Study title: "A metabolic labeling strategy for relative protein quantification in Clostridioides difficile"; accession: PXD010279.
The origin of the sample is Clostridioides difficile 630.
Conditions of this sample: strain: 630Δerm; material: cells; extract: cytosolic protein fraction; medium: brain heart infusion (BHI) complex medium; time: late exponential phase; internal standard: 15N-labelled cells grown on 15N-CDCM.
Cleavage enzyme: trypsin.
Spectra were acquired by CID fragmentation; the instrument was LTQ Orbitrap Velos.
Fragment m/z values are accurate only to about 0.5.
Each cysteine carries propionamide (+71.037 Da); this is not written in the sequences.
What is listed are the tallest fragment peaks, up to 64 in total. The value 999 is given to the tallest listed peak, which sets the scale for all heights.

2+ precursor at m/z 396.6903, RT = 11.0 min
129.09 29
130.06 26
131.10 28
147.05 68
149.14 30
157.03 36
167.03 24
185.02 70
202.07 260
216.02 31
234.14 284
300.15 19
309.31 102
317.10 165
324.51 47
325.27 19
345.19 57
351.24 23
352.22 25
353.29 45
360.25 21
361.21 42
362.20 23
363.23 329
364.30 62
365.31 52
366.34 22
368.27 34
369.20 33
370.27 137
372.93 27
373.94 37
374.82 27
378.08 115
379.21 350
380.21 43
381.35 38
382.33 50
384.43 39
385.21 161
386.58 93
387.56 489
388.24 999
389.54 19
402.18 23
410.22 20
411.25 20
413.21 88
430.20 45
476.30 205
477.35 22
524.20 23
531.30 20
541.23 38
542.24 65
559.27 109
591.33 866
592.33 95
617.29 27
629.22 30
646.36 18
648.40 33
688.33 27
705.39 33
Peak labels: 147.05 = y1, 234.14 = y2, 363.23 = y3, 476.30 = y4, 591.33 = y5, 705.39 = y6, 202.07 = b2, 317.10 = b3, 430.20 = b4, 559.27 = b5, 646.36 = b6, 129.09 = y1-H2O, 345.19 = y3-H2O, 688.33 = y6-NH3, 185.02 = b2-NH3, 300.15 = b3-NH3, 413.21 = b4-NH3, 541.23 = b5-H2O, 542.24 = b5-NH3, 629.22 = b6-NH3, 402.18 = a4, 387.56 = parent-H2O²⁺, 364.30 = y3 isotope, 477.35 = y4 isotope, 592.33 = y5 isotope
Interpretation: SNDIESK
P(correct): 0.99
Modified residues: none
Matched intensity: 54%
Cleavages seen: 6 of 6
Protein match: Sporulation protein (CD630_27170, Q183F0)
Protein's organism: Clostridioides difficile
Precursor neutral mass: 791.366 Da
Order not shown by the fragments: none